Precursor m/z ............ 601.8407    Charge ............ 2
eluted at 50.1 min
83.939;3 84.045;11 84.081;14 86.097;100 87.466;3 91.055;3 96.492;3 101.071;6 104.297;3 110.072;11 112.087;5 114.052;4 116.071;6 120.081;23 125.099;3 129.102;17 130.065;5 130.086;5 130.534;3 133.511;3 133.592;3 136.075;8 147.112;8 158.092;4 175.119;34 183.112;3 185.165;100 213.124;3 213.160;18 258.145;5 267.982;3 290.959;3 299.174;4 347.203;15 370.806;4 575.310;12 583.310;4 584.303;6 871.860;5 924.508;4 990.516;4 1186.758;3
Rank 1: VIGSGTILDTAR
Chance of being right: 0.90
Modifications: none; Formula: C51H91N15O18; Theoretical neutral mass: 1201.6667 Da; Precursor error: +0.2 ppm; Taxon: Priestia megaterium; Precursor neutral mass: 1201.667 Da
Ions assigned:
a2+: 185.17
imm L/I: 86.10
y1+: 175.12
b2+: 213.16
y3+: 347.20
y5+: 575.31
int. IGS: 258.15
imm R-NH3: 112.09
y10+: 990.52
y1-NH3+: 158.09

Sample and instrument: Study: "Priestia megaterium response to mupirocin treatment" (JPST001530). Sample organism: Priestia megaterium NBRC 15308 = ATCC 14581. Conditions of this sample: strain: NBRC 15308 (ATCC 14581). Proteins were cut into peptides with trypsin. The instrument was Q Exactive.